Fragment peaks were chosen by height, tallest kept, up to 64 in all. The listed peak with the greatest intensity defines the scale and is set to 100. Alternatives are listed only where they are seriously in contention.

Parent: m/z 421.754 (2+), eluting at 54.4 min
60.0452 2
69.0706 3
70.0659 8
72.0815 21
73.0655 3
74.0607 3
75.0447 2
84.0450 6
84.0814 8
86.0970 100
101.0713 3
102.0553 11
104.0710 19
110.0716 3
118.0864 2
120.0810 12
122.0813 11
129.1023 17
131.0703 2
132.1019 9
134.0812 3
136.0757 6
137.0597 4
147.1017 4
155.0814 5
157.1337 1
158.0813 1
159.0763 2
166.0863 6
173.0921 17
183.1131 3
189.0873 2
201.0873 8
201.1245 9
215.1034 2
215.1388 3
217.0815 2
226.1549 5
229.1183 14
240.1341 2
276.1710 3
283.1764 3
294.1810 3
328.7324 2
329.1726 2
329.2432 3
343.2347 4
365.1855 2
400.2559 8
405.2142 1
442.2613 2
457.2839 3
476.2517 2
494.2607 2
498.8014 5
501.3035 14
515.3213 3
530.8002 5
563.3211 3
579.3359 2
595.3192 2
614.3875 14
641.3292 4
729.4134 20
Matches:
  IDITGPKV	99%
Mods: none
Theoretical neutral mass: 841.4909 Da
Share of listed intensity explained: 53%
Bonds covered: 6 of 7
Source protein: Neuroblast differentiation-associated protein AHNAK (AHNAK, Q09666)
Residues: 3378-3385
Protein's organism: Homo sapiens
Order taken from the database: P6-K7
Interpreted peaks:
60.0452 2 ?
69.0706 3 ?
70.0659 8 imm(P)
72.0815 21 imm(V)
73.0655 3 ?
74.0607 3 imm(T)
75.0447 2 ?
84.0450 6 ?
84.0814 8 imm(K-NH3)
86.0970 100 imm(L/I)
101.0713 3 ?
102.0553 11 ?
104.0710 19 ?
110.0716 3 ?
118.0864 2 y1
120.0810 12 ?
122.0813 11 ?
129.1023 17 ?
131.0703 2 ?
132.1019 9 ?
134.0812 3 ?
136.0757 6 ?
137.0597 4 ?
147.1017 4 ?
155.0814 5 int(GP)
157.1337 1 ?
158.0813 1 ?
159.0763 2 int(TG)
166.0863 6 ?
173.0921 17 ?
183.1131 3 ?
189.0873 2 ?
201.0873 8 ?
201.1245 9 a2
215.1034 2 ?
215.1388 3 int(IT)
217.0815 2 ?
226.1549 5 int(PK)
229.1183 14 b2
240.1341 2 ?
276.1710 3 ?
283.1764 3 int(GPK)
294.1810 3 ?
328.7324 2 ?
329.1726 2 ?
329.2432 3 ?
343.2347 4 y3
365.1855 2 ?
400.2559 8 y4
405.2142 1 ?
442.2613 2 ?
457.2839 3 ?
476.2517 2 ?
494.2607 2 ?
498.8014 5 ?
501.3035 14 y5
515.3213 3 ?
530.8002 5 ?
563.3211 3 ?
579.3359 2 ?
595.3192 2 ?
614.3875 14 y6
641.3292 4 ?
729.4134 20 y7

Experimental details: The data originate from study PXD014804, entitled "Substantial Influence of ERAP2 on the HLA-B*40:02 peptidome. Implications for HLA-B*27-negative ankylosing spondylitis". Species sampled: Homo sapiens. Protease: none. Peptides were fragmented with HCD and the spectra were recorded on Q Exactive.